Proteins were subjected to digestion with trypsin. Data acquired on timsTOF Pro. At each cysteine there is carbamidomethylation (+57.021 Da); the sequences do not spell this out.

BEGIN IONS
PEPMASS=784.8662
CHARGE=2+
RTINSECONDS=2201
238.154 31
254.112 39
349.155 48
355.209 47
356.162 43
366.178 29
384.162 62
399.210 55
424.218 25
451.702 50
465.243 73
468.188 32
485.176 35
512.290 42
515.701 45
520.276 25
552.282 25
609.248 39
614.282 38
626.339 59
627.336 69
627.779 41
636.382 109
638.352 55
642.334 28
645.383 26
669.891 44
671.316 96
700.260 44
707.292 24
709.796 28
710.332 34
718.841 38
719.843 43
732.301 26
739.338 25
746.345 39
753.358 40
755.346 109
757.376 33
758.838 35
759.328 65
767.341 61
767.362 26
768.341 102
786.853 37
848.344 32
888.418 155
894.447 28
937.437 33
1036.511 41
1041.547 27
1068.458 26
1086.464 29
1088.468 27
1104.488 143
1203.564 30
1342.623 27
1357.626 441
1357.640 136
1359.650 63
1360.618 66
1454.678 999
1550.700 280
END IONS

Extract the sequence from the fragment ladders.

From precursor m/z 784.8662 and charge 2+, the neutral mass comes to 1567.718 Da.

y ladder from the C-terminus, baseline water + proton = 19.018:
y 399.210: +380.192 = a gap (residues unknown)
y 512.290: +113.080 = L/I
y 626.339: +114.049 = N
y 757.376: +131.037 = M
y 888.418: +131.042 = M
y 1104.488: +216.070 = a mass that would fit D + T, or E + S
y 1203.564: +99.076 = V
y 1357.640: +154.076 = a mass that would fit G + P
y 1454.678: +97.038 = P
Remaining mass between the last y ion and MH+: 114.05 = N

b ladder as read from the N-terminus, with a proton (1.007) as the base:
b 366.178: +365.171 = a gap (residues unknown)
b 465.243: +99.065 = V
b 552.282: +87.039 = S

Across the two ladders, b 552.282 to the complement of y 888.418: 129.03 = E

What the steps support is NP[154.076]VSEMMNL[380.192]; they leave the rest open. I and L are not distinguished.

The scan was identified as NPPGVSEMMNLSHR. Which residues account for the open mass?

PG weighs 154.074, for the gap of 154.076.
SHR weighs 380.192, for the gap of 380.192.
The whole peptide comes to 1567.724 Da, against 1567.718 measured.

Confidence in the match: 99%
Peak identities: [(1454.68, "y13"), (888.42, "y7"), (1104.49, "y9"), (1357.64, "y12"), (465.24, "b5"), (626.34, "y5"), (399.21, "y3"), (349.16, "b4-NH3"), (512.29, "y4"), (718.84, "y13-H2O^2"), (757.38, "y6"), (1203.56, "y10"), (366.18, "b4"), (1086.46, "y9-H2O"), (552.28, "b6")]